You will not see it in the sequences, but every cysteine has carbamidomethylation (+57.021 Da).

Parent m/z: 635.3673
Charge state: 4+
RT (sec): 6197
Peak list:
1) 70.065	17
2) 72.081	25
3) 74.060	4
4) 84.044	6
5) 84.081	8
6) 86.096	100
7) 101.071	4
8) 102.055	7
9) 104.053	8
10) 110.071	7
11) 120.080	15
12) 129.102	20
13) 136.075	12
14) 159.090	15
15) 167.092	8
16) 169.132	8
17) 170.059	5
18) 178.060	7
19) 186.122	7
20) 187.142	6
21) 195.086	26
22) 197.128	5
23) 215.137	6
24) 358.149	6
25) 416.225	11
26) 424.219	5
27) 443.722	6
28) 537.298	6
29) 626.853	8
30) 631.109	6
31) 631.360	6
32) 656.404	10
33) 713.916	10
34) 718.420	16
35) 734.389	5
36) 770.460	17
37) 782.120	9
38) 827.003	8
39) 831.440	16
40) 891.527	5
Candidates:
1. GHYTIGKEIIDLVLDRIRKLAD (90%)
Monoisotopic mass: 2537.4330 Da
Explained intensity: 65%
Precursor neutral mass: 2537.440 Da
Order not shown by the fragments: G1-H2, T4-K7, L12-D22
Fragment assignments: y11^2+ = 656.404, y12^2+ = 713.916, y13^2+ = 770.460, y14^2+ = 827.003, y15^2+ = 891.527, y20^3+ = 782.120, b2 = 195.086, b3 = 358.149, b8^2+ = 443.722, a2 = 167.092, precursor-NH3^4+ = 631.109, int GK = 186.122, int TI-CO = 187.142, int TI-H2O = 197.128, int TI = 215.137, immonium V = 72.081, immonium T = 74.060, immonium E-H2O = 84.044, immonium K-NH3 = 84.081, immonium L/I = 86.096, immonium E = 102.055, immonium H = 110.071, immonium Y = 136.075, precursor-NH3^4+ 13C = 631.360

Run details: Origin (species): Homo sapiens. Experimental condition: strain: U2OS; material: cells; method: SILAC labelling, Q Exactive. Fragmentation by HCD.